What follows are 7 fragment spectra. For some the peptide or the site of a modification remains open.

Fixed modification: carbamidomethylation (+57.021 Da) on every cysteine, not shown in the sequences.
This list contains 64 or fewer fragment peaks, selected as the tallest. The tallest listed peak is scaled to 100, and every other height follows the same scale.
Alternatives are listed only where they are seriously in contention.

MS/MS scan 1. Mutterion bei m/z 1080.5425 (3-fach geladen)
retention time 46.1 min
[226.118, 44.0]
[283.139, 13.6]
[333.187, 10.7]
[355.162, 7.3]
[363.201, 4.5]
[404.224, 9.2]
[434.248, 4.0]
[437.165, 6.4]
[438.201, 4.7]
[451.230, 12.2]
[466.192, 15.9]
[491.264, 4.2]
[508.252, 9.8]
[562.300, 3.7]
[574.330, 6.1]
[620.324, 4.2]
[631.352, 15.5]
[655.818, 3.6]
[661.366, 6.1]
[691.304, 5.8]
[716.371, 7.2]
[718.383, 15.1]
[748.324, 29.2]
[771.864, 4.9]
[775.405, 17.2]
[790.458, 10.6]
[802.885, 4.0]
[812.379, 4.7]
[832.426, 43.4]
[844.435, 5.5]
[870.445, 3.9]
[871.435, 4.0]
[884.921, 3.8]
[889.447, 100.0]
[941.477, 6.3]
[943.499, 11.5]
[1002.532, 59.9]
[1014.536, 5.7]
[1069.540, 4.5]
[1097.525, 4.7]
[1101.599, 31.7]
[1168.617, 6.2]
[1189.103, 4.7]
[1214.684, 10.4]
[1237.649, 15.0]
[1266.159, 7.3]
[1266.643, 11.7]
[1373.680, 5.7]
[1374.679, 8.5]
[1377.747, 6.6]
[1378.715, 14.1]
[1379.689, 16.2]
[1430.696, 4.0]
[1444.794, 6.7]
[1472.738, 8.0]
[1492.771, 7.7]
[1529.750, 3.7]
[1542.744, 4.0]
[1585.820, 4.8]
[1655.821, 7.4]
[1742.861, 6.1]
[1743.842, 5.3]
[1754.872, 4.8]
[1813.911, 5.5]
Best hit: QEPQPQGPPPAAGAVASYDYLVIGGGSGGLASAR via the M+1 peak (90%)
Modified residues: none
Molecular formula: C142H220N40O47
Backbone bonds with an ion: 17 of 33
Peak annotations:
[226.118, 44.0] = internal PQ
[283.139, 13.6] = internal PQG
[333.187, 10.7] = y3
[355.162, 7.3] = b3
[363.201, 4.5] = internal PPPA
[404.224, 9.2] = y4
[434.248, 4.0] = ?
[437.165, 6.4] = internal ASYD
[438.201, 4.7] = ?
[451.230, 12.2] = internal PQPQ
[466.192, 15.9] = b4-NH3
[491.264, 4.2] = internal PPPAAG
[508.252, 9.8] = internal PQPQG
[562.300, 3.7] = ?
[574.330, 6.1] = y6
[620.324, 4.2] = ?
[631.352, 15.5] = y7
[655.818, 3.6] = ?
[661.366, 6.1] = ?
[691.304, 5.8] = b6-NH3
[716.371, 7.2] = ?
[718.383, 15.1] = y8
[748.324, 29.2] = b7-NH3
[771.864, 4.9] = ?
[775.405, 17.2] = y9
[790.458, 10.6] = ?
[802.885, 4.0] = ?
[812.379, 4.7] = ?
[832.426, 43.4] = y10
[844.435, 5.5] = ?
[870.445, 3.9] = ?
[871.435, 4.0] = y11-H2O
[884.921, 3.8] = ?
[889.447, 100.0] = y11
[941.477, 6.3] = ?
[943.499, 11.5] = ?
[1002.532, 59.9] = y12
[1014.536, 5.7] = ?
[1069.540, 4.5] = ?
[1097.525, 4.7] = ?
[1101.599, 31.7] = y13
[1168.617, 6.2] = ?
[1189.103, 4.7] = y26(2+)
[1214.684, 10.4] = y14
[1237.649, 15.0] = ?
[1266.159, 7.3] = ?
[1266.643, 11.7] = ?
[1373.680, 5.7] = ?
[1374.679, 8.5] = ?
[1377.747, 6.6] = y15
[1378.715, 14.1] = ?
[1379.689, 16.2] = ?
[1430.696, 4.0] = ?
[1444.794, 6.7] = ?
[1472.738, 8.0] = ?
[1492.771, 7.7] = y16
[1529.750, 3.7] = ?
[1542.744, 4.0] = ?
[1585.820, 4.8] = ?
[1655.821, 7.4] = ?
[1742.861, 6.1] = y18
[1743.842, 5.3] = ?
[1754.872, 4.8] = ?
[1813.911, 5.5] = y19

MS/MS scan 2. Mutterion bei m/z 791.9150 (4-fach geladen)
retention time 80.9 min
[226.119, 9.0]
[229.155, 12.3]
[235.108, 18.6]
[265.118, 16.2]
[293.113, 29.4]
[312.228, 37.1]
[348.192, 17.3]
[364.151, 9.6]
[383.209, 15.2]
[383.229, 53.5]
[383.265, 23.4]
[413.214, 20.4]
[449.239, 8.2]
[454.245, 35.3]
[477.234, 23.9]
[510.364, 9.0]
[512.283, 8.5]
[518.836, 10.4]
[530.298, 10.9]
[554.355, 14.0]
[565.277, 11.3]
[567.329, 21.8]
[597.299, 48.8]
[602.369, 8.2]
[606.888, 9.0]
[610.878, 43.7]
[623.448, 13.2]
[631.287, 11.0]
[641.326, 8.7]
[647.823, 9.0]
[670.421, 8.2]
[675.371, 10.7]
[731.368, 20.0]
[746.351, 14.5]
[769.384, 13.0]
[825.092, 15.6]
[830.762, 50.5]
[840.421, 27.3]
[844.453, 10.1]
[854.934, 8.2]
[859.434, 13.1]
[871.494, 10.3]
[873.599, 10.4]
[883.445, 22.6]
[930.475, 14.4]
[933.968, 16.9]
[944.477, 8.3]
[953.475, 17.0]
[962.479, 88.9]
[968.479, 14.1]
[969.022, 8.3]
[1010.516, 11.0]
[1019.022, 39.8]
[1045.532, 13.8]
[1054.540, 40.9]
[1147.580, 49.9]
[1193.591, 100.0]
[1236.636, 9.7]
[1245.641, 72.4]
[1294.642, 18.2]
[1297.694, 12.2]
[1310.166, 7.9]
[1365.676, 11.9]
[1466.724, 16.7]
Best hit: VVLAYEPVWAIGTGKTATPQQAQ[+0.9840]EVHEKL (45%); or VVLAYEPVWAIGTGKTATPQ[+0.9840]QAQEVHEKL (20%); or VVLAYEPVWAIGTGKTATPQQ[+0.9840]AQEVHEKL (20%)
Localization is not certain.
Peak annotations under the best match:
[226.119, 9.0] = ?
[229.155, 12.3] = ?
[235.108, 18.6] = ?
[265.118, 16.2] = ?
[293.113, 29.4] = ?
[312.228, 37.1] = b3
[348.192, 17.3] = ?
[364.151, 9.6] = ?
[383.209, 15.2] = ?
[383.229, 53.5] = ?
[383.265, 23.4] = b4
[413.214, 20.4] = ?
[449.239, 8.2] = ?
[454.245, 35.3] = ?
[477.234, 23.9] = ?
[510.364, 9.0] = ?
[512.283, 8.5] = ?
[518.836, 10.4] = ?
[530.298, 10.9] = ?
[554.355, 14.0] = ?
[565.277, 11.3] = ?
[567.329, 21.8] = ?
[597.299, 48.8] = y10-NH3(2+)
[602.369, 8.2] = ?
[606.888, 9.0] = ?
[610.878, 43.7] = ?
[623.448, 13.2] = ?
[631.287, 11.0] = ?
[641.326, 8.7] = ?
[647.823, 9.0] = ?
[670.421, 8.2] = ?
[675.371, 10.7] = b6
[731.368, 20.0] = y13-H2O(2+)
[746.351, 14.5] = ?
[769.384, 13.0] = ?
[825.092, 15.6] = ?
[830.762, 50.5] = y23(3+)
[840.421, 27.3] = ?
[844.453, 10.1] = ?
[854.934, 8.2] = y15(2+)
[859.434, 13.1] = ?
[871.494, 10.3] = b8
[873.599, 10.4] = ?
[883.445, 22.6] = y7
[930.475, 14.4] = ?
[933.968, 16.9] = y17(2+)
[944.477, 8.3] = ?
[953.475, 17.0] = y18-H2O(2+)
[962.479, 88.9] = y18(2+)
[968.479, 14.1] = ?
[969.022, 8.3] = b19-H2O(2+)
[1010.516, 11.0] = y19-NH3(2+)
[1019.022, 39.8] = y19(2+)
[1045.532, 13.8] = y20-H2O(2+)
[1054.540, 40.9] = y20(2+)
[1147.580, 49.9] = y21(2+)
[1193.591, 100.0] = y10-NH3
[1236.636, 9.7] = y23-H2O(2+)
[1245.641, 72.4] = y23(2+)
[1294.642, 18.2] = ?
[1297.694, 12.2] = ?
[1310.166, 7.9] = y24(2+)
[1365.676, 11.9] = ?
[1466.724, 16.7] = ?

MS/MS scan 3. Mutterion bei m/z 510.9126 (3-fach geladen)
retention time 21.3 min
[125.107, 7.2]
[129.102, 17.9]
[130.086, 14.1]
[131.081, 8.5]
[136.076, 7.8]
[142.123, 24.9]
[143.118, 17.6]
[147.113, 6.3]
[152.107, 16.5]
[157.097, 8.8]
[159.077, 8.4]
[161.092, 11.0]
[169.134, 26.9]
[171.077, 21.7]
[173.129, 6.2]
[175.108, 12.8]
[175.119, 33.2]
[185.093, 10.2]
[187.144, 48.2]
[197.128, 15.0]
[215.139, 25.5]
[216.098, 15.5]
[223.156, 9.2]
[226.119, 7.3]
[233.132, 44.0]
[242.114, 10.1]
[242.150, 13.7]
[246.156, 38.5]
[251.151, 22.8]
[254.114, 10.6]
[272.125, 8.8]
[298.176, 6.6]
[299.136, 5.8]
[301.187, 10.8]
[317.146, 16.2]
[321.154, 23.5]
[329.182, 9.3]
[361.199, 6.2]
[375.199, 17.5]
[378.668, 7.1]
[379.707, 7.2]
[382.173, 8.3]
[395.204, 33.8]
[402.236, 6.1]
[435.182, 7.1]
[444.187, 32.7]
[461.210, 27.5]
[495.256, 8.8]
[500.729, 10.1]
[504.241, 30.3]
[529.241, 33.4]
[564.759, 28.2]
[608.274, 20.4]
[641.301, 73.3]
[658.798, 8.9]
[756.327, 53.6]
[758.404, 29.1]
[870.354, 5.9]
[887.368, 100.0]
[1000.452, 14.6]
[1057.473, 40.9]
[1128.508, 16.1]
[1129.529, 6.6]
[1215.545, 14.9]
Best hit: LTTSAGIMDHEEAR (99%)
Modified residues: none
Molecular formula: C62H103N19O24S
Backbone bonds with an ion: 12 of 13
Peak annotations:
[125.107, 7.2] = ?
[129.102, 17.9] = ?
[130.086, 14.1] = ?
[131.081, 8.5] = internal SA-CO
[136.076, 7.8] = ?
[142.123, 24.9] = ?
[143.118, 17.6] = ?
[147.113, 6.3] = ?
[152.107, 16.5] = ?
[157.097, 8.8] = ?
[159.077, 8.4] = internal SA
[161.092, 11.0] = ?
[169.134, 26.9] = ?
[171.077, 21.7] = ?
[173.129, 6.2] = ?
[175.108, 12.8] = ?
[175.119, 33.2] = y1
[185.093, 10.2] = ?
[187.144, 48.2] = a2
[197.128, 15.0] = b2-H2O
[215.139, 25.5] = b2
[216.098, 15.5] = internal SAG
[223.156, 9.2] = ?
[226.119, 7.3] = ?
[233.132, 44.0] = ?
[242.114, 10.1] = ?
[242.150, 13.7] = internal AGI
[246.156, 38.5] = y2
[251.151, 22.8] = ?
[254.114, 10.6] = ?
[272.125, 8.8] = ?
[298.176, 6.6] = b3-H2O
[299.136, 5.8] = ?
[301.187, 10.8] = ?
[317.146, 16.2] = internal TSAG
[321.154, 23.5] = y5(2+)
[329.182, 9.3] = internal SAGI
[361.199, 6.2] = ?
[375.199, 17.5] = y3
[378.668, 7.1] = y6(2+)
[379.707, 7.2] = ?
[382.173, 8.3] = ?
[395.204, 33.8] = ?
[402.236, 6.1] = ?
[435.182, 7.1] = y7-H2O(2+)
[444.187, 32.7] = y7(2+)
[461.210, 27.5] = ?
[495.256, 8.8] = ?
[500.729, 10.1] = y8(2+)
[504.241, 30.3] = y4
[529.241, 33.4] = y9(2+)
[564.759, 28.2] = y10(2+)
[608.274, 20.4] = y11(2+)
[641.301, 73.3] = y5
[658.798, 8.9] = y12(2+)
[756.327, 53.6] = y6
[758.404, 29.1] = ?
[870.354, 5.9] = ?
[887.368, 100.0] = y7
[1000.452, 14.6] = y8
[1057.473, 40.9] = y9
[1128.508, 16.1] = y10
[1129.529, 6.6] = ?
[1215.545, 14.9] = y11

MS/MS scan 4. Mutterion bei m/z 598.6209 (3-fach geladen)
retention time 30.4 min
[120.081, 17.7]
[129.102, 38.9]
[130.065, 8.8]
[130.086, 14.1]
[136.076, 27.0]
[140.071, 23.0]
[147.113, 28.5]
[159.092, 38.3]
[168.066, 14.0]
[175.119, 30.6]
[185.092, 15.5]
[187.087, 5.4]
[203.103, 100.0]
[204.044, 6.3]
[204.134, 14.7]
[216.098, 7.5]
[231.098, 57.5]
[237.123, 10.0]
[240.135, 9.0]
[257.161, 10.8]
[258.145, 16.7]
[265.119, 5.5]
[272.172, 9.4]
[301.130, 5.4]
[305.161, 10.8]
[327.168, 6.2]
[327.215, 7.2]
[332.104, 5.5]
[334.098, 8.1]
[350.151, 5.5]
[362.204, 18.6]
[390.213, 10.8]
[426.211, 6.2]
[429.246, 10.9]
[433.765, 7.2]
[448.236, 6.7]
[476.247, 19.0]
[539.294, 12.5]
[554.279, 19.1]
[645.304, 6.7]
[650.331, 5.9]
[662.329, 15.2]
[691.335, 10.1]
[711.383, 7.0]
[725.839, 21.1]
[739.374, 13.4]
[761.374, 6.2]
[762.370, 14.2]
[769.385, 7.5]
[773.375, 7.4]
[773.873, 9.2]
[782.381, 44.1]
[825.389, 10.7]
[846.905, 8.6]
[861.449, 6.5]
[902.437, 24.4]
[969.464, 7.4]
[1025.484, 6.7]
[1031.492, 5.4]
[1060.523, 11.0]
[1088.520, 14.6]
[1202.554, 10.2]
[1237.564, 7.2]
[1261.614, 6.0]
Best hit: TELGRPDAEYWNSQK (99%)
Modified residues: none
Molecular formula: C78H116N22O27
Backbone bonds with an ion: 9 of 14
Peak annotations:
[120.081, 17.7] = ?
[129.102, 38.9] = y1-H2O
[130.065, 8.8] = ?
[130.086, 14.1] = y1-NH3
[136.076, 27.0] = immonium Y
[140.071, 23.0] = ?
[147.113, 28.5] = y1
[159.092, 38.3] = immonium W
[168.066, 14.0] = ?
[175.119, 30.6] = ?
[185.092, 15.5] = ?
[187.087, 5.4] = ?
[203.103, 100.0] = a2
[204.044, 6.3] = ?
[204.134, 14.7] = ?
[216.098, 7.5] = internal SQ
[231.098, 57.5] = b2
[237.123, 10.0] = ?
[240.135, 9.0] = ?
[257.161, 10.8] = y2-H2O
[258.145, 16.7] = y2-NH3
[265.119, 5.5] = ?
[272.172, 9.4] = ?
[301.130, 5.4] = internal WN
[305.161, 10.8] = ?
[327.168, 6.2] = ?
[327.215, 7.2] = internal LGR
[332.104, 5.5] = ?
[334.098, 8.1] = ?
[350.151, 5.5] = internal YW
[362.204, 18.6] = y3
[390.213, 10.8] = ?
[426.211, 6.2] = internal GRPD
[429.246, 10.9] = ?
[433.765, 7.2] = ?
[448.236, 6.7] = ?
[476.247, 19.0] = y4
[539.294, 12.5] = b5-H2O
[554.279, 19.1] = ?
[645.304, 6.7] = y5-NH3
[650.331, 5.9] = ?
[662.329, 15.2] = y5
[691.335, 10.1] = ?
[711.383, 7.0] = ?
[725.839, 21.1] = y12(2+)
[739.374, 13.4] = ?
[761.374, 6.2] = ?
[762.370, 14.2] = ?
[769.385, 7.5] = b7
[773.375, 7.4] = y13-H2O(2+)
[773.873, 9.2] = y13-NH3(2+)
[782.381, 44.1] = y13(2+)
[825.389, 10.7] = y6
[846.905, 8.6] = y14(2+)
[861.449, 6.5] = ?
[902.437, 24.4] = ?
[969.464, 7.4] = b9
[1025.484, 6.7] = ?
[1031.492, 5.4] = ?
[1060.523, 11.0] = ?
[1088.520, 14.6] = ?
[1202.554, 10.2] = ?
[1237.564, 7.2] = ?
[1261.614, 6.0] = ?

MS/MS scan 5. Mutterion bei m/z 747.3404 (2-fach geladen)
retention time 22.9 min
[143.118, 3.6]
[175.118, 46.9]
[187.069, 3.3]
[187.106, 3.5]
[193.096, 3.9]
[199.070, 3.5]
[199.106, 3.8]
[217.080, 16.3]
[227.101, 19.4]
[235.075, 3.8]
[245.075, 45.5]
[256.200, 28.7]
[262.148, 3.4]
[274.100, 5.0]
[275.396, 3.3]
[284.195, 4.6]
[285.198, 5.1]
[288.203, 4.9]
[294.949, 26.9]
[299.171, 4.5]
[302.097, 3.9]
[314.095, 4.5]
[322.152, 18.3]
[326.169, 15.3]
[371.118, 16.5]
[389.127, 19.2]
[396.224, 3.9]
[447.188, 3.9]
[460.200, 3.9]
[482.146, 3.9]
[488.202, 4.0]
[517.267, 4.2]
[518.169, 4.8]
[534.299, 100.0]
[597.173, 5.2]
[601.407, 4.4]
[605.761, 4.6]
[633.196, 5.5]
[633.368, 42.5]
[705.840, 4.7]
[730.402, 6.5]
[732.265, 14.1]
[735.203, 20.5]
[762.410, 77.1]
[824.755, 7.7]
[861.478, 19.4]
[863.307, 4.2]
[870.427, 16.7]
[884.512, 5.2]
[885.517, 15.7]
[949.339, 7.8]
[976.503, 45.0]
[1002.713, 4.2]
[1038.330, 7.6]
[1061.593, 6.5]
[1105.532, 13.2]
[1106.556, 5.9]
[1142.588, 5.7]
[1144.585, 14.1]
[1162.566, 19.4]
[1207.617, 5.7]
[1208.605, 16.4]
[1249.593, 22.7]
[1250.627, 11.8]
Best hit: DESGEDVEVPYVR (99%)
Modified residues: none
Molecular formula: C63H96N16O26
Backbone bonds with an ion: 9 of 12
Peak annotations:
[143.118, 3.6] = ?
[175.118, 46.9] = y1
[187.069, 3.3] = internal GE
[187.106, 3.5] = ?
[193.096, 3.9] = ?
[199.070, 3.5] = ?
[199.106, 3.8] = ?
[217.080, 16.3] = a2
[227.101, 19.4] = ?
[235.075, 3.8] = ?
[245.075, 45.5] = b2
[256.200, 28.7] = ?
[262.148, 3.4] = ?
[274.100, 5.0] = internal ESG
[275.396, 3.3] = ?
[284.195, 4.6] = ?
[285.198, 5.1] = ?
[288.203, 4.9] = ?
[294.949, 26.9] = ?
[299.171, 4.5] = ?
[302.097, 3.9] = internal GED
[314.095, 4.5] = b3-H2O
[322.152, 18.3] = ?
[326.169, 15.3] = internal EVP
[371.118, 16.5] = b4-H2O
[389.127, 19.2] = b4
[396.224, 3.9] = ?
[447.188, 3.9] = ?
[460.200, 3.9] = ?
[482.146, 3.9] = ?
[488.202, 4.0] = ?
[517.267, 4.2] = ?
[518.169, 4.8] = b5
[534.299, 100.0] = y4
[597.173, 5.2] = ?
[601.407, 4.4] = ?
[605.761, 4.6] = ?
[633.196, 5.5] = b6
[633.368, 42.5] = y5
[705.840, 4.7] = ?
[730.402, 6.5] = ?
[732.265, 14.1] = b7
[735.203, 20.5] = ?
[762.410, 77.1] = y6
[824.755, 7.7] = ?
[861.478, 19.4] = y7
[863.307, 4.2] = ?
[870.427, 16.7] = ?
[884.512, 5.2] = ?
[885.517, 15.7] = ?
[949.339, 7.8] = ?
[976.503, 45.0] = y8
[1002.713, 4.2] = ?
[1038.330, 7.6] = ?
[1061.593, 6.5] = ?
[1105.532, 13.2] = ?
[1106.556, 5.9] = ?
[1142.588, 5.7] = ?
[1144.585, 14.1] = ?
[1162.566, 19.4] = y10
[1207.617, 5.7] = ?
[1208.605, 16.4] = ?
[1249.593, 22.7] = y11
[1250.627, 11.8] = ?

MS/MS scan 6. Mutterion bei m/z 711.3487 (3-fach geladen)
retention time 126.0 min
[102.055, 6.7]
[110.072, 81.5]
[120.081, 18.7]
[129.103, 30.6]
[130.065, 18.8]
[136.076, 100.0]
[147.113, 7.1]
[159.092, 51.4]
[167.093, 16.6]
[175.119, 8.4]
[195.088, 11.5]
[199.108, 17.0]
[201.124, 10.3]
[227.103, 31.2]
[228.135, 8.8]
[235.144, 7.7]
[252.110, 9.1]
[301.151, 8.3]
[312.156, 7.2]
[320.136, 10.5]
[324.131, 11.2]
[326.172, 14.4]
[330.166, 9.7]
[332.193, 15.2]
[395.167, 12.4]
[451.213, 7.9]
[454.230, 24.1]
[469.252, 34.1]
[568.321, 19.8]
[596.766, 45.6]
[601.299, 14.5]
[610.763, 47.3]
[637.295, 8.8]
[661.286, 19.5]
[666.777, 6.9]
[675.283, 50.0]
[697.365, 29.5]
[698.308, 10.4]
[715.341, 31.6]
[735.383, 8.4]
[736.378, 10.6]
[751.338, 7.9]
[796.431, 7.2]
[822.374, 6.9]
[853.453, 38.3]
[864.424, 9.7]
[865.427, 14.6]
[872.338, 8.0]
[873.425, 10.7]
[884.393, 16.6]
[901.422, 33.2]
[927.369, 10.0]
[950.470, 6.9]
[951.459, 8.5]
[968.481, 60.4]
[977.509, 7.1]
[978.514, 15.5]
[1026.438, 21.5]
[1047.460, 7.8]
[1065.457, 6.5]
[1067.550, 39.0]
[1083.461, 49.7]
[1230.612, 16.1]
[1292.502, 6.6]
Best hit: PEVKFN[+0.9840]WYVDGVEVHNAK (70%); or PEVKFNWYVDGVEVHNAK via the M+1 peak (20%)
The 1 Da shift has two readings: isotope or deamidation.
Peak annotations under the best match:
[102.055, 6.7] = immonium E
[110.072, 81.5] = immonium H
[120.081, 18.7] = immonium F
[129.103, 30.6] = y1-H2O
[130.065, 18.8] = ?
[136.076, 100.0] = immonium Y
[147.113, 7.1] = y1
[159.092, 51.4] = immonium W
[167.093, 16.6] = ?
[175.119, 8.4] = ?
[195.088, 11.5] = ?
[199.108, 17.0] = a2
[201.124, 10.3] = y2-NH3
[227.103, 31.2] = b2
[228.135, 8.8] = ?
[235.144, 7.7] = ?
[252.110, 9.1] = internal HN
[301.151, 8.3] = ?
[312.156, 7.2] = ?
[320.136, 10.5] = ?
[324.131, 11.2] = ?
[326.172, 14.4] = b3
[330.166, 9.7] = ?
[332.193, 15.2] = y3
[395.167, 12.4] = ?
[451.213, 7.9] = ?
[454.230, 24.1] = ?
[469.252, 34.1] = y4
[568.321, 19.8] = y5
[596.766, 45.6] = ?
[601.299, 14.5] = ?
[610.763, 47.3] = ?
[637.295, 8.8] = ?
[661.286, 19.5] = ?
[666.777, 6.9] = ?
[675.283, 50.0] = ?
[697.365, 29.5] = y6
[698.308, 10.4] = ?
[715.341, 31.6] = ?
[735.383, 8.4] = ?
[736.378, 10.6] = ?
[751.338, 7.9] = ?
[796.431, 7.2] = y7
[822.374, 6.9] = ?
[853.453, 38.3] = y8
[864.424, 9.7] = ?
[865.427, 14.6] = ?
[872.338, 8.0] = ?
[873.425, 10.7] = ?
[884.393, 16.6] = ?
[901.422, 33.2] = ?
[927.369, 10.0] = ?
[950.470, 6.9] = y9-H2O
[951.459, 8.5] = y9-NH3
[968.481, 60.4] = y9
[977.509, 7.1] = ?
[978.514, 15.5] = ?
[1026.438, 21.5] = ?
[1047.460, 7.8] = ?
[1065.457, 6.5] = ?
[1067.550, 39.0] = y10
[1083.461, 49.7] = ?
[1230.612, 16.1] = y11
[1292.502, 6.6] = ?

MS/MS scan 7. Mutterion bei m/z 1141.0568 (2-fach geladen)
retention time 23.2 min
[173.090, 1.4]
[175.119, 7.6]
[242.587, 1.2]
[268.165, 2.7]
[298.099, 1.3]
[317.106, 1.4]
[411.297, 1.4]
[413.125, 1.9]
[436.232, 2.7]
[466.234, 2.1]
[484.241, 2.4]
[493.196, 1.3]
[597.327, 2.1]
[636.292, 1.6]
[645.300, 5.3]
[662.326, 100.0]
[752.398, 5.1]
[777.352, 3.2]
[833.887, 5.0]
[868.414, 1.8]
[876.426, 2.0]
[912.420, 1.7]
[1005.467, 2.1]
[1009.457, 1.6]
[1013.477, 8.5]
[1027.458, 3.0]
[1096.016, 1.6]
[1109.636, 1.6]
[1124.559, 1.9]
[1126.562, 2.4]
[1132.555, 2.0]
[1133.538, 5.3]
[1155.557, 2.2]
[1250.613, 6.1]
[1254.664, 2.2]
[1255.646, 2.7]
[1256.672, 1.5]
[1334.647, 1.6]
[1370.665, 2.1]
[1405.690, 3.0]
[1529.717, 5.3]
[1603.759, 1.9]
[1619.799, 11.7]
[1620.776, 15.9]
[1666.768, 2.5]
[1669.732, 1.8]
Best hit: ATLSELHCDKLHVDPENFR (99%)
Modified residues: only the fixed ones
Molecular formula: C98H153N29O32S
Backbone bonds with an ion: 12 of 18
Peak annotations:
[173.090, 1.4] = b2
[175.119, 7.6] = y1
[242.587, 1.2] = ?
[268.165, 2.7] = b3-H2O
[298.099, 1.3] = internal HC
[317.106, 1.4] = ?
[411.297, 1.4] = ?
[413.125, 1.9] = internal HCD
[436.232, 2.7] = y3
[466.234, 2.1] = ?
[484.241, 2.4] = b5-H2O
[493.196, 1.3] = ?
[597.327, 2.1] = b6-H2O
[636.292, 1.6] = ?
[645.300, 5.3] = y5-NH3
[662.326, 100.0] = y5
[752.398, 5.1] = b7
[777.352, 3.2] = y6
[833.887, 5.0] = y13(2+)
[868.414, 1.8] = ?
[876.426, 2.0] = y7
[912.420, 1.7] = b8
[1005.467, 2.1] = ?
[1009.457, 1.6] = b9-H2O
[1013.477, 8.5] = y8
[1027.458, 3.0] = b9
[1096.016, 1.6] = ?
[1109.636, 1.6] = ?
[1124.559, 1.9] = ?
[1126.562, 2.4] = y9
[1132.555, 2.0] = p-NH3(2+)
[1133.538, 5.3] = ?
[1155.557, 2.2] = b10
[1250.613, 6.1] = b11-H2O
[1254.664, 2.2] = y10
[1255.646, 2.7] = ?
[1256.672, 1.5] = ?
[1334.647, 1.6] = ?
[1370.665, 2.1] = ?
[1405.690, 3.0] = b12
[1529.717, 5.3] = y12
[1603.759, 1.9] = ?
[1619.799, 11.7] = b14
[1620.776, 15.9] = ?
[1666.768, 2.5] = y13
[1669.732, 1.8] = ?

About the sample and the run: The material is from Homo sapiens. Fragmentation used: HCD.